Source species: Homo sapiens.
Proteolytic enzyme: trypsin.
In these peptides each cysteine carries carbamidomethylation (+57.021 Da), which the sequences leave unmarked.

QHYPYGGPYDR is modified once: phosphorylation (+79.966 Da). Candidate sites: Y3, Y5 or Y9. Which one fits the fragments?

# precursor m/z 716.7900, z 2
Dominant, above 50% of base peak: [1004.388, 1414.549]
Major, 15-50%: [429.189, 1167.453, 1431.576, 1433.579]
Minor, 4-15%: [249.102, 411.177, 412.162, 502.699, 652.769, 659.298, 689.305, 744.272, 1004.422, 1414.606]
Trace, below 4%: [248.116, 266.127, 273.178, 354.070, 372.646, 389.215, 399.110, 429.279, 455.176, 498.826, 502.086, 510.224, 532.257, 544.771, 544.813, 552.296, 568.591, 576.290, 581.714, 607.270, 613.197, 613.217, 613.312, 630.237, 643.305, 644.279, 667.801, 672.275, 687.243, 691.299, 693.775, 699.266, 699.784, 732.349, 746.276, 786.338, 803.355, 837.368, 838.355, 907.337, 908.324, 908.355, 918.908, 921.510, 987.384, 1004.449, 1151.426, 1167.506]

Y9 is the site: QHYPYGGPY(ph)DR. b5 at 689.305, y6 at 744.272 and b7 at 803.355 can be matched with the modification on Y9, but not with it on Y5. Ion(s) b3 at 429.189, y6 at 744.272 and y8 at 1004.388: match for Y9, no match for Y3.

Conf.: confident, 99%
Interpreted peaks:
630.24	y4
687.24	y5 +G
744.27	y6 +G
372.65	y6++
907.34	y7 +Y
1004.39	y8 +P
502.70	y8++
1167.45	y9 +Y
652.77	y10++ +H
266.13	b2 +QH
429.19	b3 +Y
689.31	b5 +PY
803.36	b7 +GG
613.20	y4-NH3
248.12	b2-H2O
249.10	b2-NH3
411.18	b3-H2O
412.16	b3-NH3
672.28	b5-NH3
667.80	prec-H3PO4++